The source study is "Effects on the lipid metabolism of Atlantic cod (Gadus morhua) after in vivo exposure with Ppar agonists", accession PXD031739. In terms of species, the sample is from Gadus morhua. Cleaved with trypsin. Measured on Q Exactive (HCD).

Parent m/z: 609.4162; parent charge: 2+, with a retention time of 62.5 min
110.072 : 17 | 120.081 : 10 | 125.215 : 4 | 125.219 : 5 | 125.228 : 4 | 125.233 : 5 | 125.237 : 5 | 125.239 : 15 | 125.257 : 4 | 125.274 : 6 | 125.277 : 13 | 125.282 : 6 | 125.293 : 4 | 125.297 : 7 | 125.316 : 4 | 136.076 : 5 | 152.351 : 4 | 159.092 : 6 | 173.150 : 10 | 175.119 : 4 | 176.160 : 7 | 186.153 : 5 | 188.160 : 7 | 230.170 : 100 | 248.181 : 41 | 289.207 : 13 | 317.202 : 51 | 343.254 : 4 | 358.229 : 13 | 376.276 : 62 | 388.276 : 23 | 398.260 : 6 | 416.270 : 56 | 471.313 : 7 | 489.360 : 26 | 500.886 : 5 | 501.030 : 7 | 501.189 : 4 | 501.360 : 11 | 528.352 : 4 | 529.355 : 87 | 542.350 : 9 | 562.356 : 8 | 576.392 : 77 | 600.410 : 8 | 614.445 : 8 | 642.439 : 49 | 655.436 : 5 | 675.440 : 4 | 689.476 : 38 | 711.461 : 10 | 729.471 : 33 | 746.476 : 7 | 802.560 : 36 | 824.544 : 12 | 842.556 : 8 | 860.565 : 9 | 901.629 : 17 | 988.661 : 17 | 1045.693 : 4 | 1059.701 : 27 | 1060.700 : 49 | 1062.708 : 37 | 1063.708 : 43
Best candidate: [TMT6plex]-SVLISLK[TMT6plex]
Reliability: almost certain, 99%
Alternative assignments: nothing close
Modified residues: a TMT 6/10/11-plex tag on the N-terminus and a TMT 6/10/11-plex tag on K7 | Chemical formula: C51[13C]8H106N10[15N]2O14 | Precursor mass error: +1.5 ppm | Share of listed intensity explained: 61% | Backbone bonds with an ion: 6 of 6 | Measured neutral mass: 1216.818 Da
Fragment assignments:
230.170 → cleaved tag
289.207 → a_1
317.202 → b_1
376.276 → y_1
388.276 → a_2
398.260 → b_2-H2O
416.270 → b_2
489.360 → y_2
501.360 → a_3
529.355 → b_3
576.392 → y_3
600.410 → parent-H2O++
614.445 → a_4
642.439 → b_4
689.476 → y_4
711.461 → b_5-H2O
729.471 → b_5
802.560 → y_5
824.544 → b_6-H2O
842.556 → b_6
901.629 → y_6